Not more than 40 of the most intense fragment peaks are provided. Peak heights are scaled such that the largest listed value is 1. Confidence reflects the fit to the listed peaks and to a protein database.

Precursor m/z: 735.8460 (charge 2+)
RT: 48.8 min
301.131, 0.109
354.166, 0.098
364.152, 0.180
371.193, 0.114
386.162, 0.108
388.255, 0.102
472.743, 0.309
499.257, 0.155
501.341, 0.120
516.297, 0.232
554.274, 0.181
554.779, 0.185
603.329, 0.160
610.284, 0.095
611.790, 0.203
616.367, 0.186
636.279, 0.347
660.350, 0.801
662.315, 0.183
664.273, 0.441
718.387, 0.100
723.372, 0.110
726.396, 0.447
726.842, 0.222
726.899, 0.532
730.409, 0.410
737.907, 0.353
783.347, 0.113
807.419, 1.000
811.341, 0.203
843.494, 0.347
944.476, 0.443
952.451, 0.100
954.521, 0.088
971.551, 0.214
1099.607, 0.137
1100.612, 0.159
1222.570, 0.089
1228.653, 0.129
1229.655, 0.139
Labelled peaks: no assignments
Leading candidate: unidentified

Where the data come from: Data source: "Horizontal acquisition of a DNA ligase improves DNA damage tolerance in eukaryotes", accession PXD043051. Sample source (organism): Adineta vaga. Sample conditions: material: whole animal soluble protein extract. Digestion: trypsin. Acquisition was done on timsTOF Pro.